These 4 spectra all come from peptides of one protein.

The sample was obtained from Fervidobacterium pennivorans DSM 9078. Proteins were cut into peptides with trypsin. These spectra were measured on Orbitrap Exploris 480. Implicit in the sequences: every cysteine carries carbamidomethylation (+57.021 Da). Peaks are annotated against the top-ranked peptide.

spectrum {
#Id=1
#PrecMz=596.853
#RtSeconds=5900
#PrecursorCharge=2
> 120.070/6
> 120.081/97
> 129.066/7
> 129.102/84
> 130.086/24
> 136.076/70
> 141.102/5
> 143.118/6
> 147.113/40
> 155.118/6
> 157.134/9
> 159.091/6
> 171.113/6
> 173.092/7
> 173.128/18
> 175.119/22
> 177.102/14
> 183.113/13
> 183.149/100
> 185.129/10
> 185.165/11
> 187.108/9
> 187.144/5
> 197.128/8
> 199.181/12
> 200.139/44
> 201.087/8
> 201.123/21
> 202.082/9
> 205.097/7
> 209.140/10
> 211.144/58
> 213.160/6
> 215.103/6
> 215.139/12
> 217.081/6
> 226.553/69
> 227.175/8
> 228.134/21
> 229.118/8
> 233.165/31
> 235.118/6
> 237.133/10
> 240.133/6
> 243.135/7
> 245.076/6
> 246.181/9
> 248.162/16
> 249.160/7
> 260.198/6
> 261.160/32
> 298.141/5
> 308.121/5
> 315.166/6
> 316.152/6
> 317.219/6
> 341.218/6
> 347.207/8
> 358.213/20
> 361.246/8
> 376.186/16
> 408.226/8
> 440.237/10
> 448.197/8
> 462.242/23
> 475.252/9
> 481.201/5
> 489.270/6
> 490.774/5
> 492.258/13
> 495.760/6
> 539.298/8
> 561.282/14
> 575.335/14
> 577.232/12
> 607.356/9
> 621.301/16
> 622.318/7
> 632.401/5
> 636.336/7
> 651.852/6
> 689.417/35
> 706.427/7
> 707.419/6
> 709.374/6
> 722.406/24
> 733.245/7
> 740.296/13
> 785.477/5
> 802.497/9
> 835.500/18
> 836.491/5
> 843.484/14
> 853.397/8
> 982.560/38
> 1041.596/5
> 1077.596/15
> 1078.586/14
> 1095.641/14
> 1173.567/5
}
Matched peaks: 147.113: y1 +K, 248.162: y2 +T, 575.335: y5 +IDV, 722.406: y6 +F, 835.500: y7 +I, 982.560: y8 +F, 1095.641: y9 +L, 211.144: b2 +PL, 358.213: b3 +F, 129.102: y1-H2O, 130.086: y1-NH3, 183.149: a2, 298.141: internal-DVT-H2O, 316.152: internal-DVT, 376.186: internal-FID, 408.226: internal-FIF, 475.252: internal-FIDV, 489.270: internal-IFID, 120.081: imm F
Top hit: PLFIFIDVTK - 0.99

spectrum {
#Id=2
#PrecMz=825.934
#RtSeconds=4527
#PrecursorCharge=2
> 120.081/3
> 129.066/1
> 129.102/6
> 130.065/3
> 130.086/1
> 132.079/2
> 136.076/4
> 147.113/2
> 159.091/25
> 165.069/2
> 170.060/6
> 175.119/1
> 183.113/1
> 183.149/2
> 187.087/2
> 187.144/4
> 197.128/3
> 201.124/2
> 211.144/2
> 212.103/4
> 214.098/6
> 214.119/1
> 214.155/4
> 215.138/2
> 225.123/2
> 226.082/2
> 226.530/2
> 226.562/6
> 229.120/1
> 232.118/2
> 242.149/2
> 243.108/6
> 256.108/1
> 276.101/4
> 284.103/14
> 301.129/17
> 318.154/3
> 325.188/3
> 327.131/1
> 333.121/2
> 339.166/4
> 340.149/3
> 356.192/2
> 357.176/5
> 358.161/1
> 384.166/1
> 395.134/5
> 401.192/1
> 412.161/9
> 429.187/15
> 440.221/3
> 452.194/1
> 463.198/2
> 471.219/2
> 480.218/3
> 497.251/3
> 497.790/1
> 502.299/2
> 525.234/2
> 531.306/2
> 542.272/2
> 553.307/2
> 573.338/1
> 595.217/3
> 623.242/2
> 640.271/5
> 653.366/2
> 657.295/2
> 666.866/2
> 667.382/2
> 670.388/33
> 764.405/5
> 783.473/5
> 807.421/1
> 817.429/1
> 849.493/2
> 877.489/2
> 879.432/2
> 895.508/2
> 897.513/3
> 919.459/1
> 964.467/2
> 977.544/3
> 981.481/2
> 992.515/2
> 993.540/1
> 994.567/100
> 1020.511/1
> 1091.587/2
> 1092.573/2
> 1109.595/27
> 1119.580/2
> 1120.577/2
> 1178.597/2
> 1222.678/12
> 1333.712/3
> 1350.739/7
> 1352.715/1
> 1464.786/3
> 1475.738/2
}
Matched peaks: 502.299: y4, 573.338: y5 +A, 670.388: y6 +P, 783.473: y7 +L, 897.513: y8 +N, 994.567: y9 +P, 497.790: y9^2+, 1109.595: y10 +D, 1222.678: y11 +I, 1350.739: y12 +Q, 1464.786: y13 +N, 301.129: b2 +WN, 429.187: b3 +Q, 542.272: b4 +I, 657.295: b5 +D, 981.481: b8 +PNL, 653.366: y6-NH3, 977.544: y9-NH3, 1091.587: y10-H2O, 1092.573: y10-NH3, 1333.712: y12-NH3, 666.866: y12-H2O^2+, 284.103: b2-NH3, 412.161: b3-NH3, 640.271: b5-NH3, 401.192: a3, 183.149: internal-LP-CO, 201.124: internal-ID-CO, 211.144: internal-LP, 212.103: internal-PN, 214.155: internal-QI-CO, 229.120: internal-ID, 242.149: internal-QI, 243.108: internal-NQ, 325.188: internal-PNL, 327.131: internal-DPN, 356.192: internal-NQI, 357.176: internal-QID, 471.219: internal-NQID, 553.307: internal-PARDI, 159.091: imm W
Top hit: WNQIDPNLPARDIV - 0.99

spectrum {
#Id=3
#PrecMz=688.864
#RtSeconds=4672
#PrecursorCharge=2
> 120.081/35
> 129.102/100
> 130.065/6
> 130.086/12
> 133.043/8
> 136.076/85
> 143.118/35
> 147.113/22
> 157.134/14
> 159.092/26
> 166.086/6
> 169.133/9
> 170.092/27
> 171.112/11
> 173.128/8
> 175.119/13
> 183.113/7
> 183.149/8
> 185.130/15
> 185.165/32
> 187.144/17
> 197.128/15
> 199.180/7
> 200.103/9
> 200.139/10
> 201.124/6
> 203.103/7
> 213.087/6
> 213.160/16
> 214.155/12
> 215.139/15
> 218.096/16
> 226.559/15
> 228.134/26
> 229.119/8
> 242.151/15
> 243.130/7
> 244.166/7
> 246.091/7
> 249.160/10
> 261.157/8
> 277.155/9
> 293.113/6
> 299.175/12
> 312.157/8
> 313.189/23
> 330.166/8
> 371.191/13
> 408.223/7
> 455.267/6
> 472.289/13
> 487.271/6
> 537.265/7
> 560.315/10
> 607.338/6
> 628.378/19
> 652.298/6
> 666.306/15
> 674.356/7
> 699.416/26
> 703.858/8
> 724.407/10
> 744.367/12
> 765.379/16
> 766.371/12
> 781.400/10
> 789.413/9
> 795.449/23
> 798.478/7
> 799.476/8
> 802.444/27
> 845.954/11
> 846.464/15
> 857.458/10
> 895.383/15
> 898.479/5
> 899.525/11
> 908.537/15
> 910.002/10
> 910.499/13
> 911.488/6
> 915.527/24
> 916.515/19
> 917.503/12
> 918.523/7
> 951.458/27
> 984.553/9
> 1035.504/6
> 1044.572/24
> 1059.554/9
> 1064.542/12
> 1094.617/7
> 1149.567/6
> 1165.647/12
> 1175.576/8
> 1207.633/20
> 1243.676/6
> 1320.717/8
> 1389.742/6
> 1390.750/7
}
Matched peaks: 147.113: y1 +K, 261.157: y2 +N, 408.223: y3 +F, 537.265: y4 +E, 666.306: y5 +E, 765.379: y6 +V, 951.458: y7 +W, 1064.542: y8 +L, 185.130: b2 +IA, 313.189: b3 +Q, 129.102: y1-H2O, 130.086: y1-NH3, 1175.576: y9-NH3, 157.134: a2, 120.081: imm F, 159.092: imm W
Top hit: IAQLWVEEFNK - 0.99

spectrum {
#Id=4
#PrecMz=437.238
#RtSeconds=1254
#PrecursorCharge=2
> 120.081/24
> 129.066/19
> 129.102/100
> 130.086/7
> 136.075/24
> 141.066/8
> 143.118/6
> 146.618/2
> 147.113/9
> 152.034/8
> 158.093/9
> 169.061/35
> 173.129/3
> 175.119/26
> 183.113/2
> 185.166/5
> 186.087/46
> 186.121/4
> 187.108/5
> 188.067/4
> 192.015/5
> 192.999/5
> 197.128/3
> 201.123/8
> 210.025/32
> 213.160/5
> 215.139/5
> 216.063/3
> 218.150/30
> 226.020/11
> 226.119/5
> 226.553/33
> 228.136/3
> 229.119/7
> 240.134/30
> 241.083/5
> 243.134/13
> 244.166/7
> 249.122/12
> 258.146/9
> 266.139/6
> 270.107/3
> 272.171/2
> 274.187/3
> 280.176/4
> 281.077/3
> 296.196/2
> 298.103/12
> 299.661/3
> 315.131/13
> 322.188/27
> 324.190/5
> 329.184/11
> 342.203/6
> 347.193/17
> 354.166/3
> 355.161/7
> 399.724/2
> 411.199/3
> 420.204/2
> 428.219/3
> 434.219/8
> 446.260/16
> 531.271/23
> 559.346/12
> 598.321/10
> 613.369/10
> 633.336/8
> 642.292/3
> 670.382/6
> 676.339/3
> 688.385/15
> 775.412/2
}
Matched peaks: 218.150: y2 +KA, 347.193: y3 +E, 446.260: y4 +V, 559.346: y5 +L, 280.176: y5^2+, 688.385: y6 +E, 186.087: b2 +GQ, 315.131: b3 +E, 428.219: b4 +L, 201.123: y2-NH3, 329.184: y3-H2O, 670.382: y6-H2O, 399.724: y7-H2O^2+, 169.061: b2-NH3, 298.103: b3-NH3, 158.093: a2, 324.190: internal-ELV-H2O, 342.203: internal-ELV
Top hit: GQELVEKA - 0.98

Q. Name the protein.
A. Phosphate-binding protein (Ferpe_1794, H9UEA4).

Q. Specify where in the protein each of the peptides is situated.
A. IAQLWVEEFNK (34-44), WNQIDPNLPARDIV (133-146), PLFIFIDVTK (231-240), GQELVEKA (260-267).

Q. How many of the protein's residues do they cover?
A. The sequence coverage is 43 of 275 residues, equal to 16%.